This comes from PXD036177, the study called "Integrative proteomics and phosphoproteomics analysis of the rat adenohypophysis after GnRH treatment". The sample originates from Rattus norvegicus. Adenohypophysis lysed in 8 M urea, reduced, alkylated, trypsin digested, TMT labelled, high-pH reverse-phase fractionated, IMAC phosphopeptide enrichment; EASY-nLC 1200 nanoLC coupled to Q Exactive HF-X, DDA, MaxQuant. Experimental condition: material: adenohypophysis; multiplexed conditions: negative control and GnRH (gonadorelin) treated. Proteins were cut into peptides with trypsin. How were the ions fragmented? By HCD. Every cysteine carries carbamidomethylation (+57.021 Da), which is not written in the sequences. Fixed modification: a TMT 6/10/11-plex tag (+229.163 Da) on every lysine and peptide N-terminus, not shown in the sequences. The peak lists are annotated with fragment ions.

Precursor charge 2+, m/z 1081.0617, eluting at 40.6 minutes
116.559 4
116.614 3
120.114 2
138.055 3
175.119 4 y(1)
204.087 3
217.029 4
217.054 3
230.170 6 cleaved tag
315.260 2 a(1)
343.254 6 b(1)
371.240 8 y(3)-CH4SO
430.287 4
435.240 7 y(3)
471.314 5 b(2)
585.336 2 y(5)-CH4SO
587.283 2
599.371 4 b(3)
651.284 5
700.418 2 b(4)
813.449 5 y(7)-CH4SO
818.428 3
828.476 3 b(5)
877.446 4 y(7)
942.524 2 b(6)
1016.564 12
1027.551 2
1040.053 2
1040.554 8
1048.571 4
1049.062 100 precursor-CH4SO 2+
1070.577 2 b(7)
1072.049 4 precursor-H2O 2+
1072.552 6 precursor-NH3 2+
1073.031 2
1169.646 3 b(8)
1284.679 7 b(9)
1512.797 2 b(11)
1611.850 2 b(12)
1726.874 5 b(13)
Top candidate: LQQTQNQVDEVVDIM[Oxidation]R
Assignment confidence: 99%
Formula: C87[13C]4H154N25[15N]O32S; Error: +1.9 ppm; Bond coverage: 13 of 15; Protein's organism: Rattus norvegicus; Observed mass: 2160.109 Da; Order not fixed by the main ion series: E10-V11, I14-M15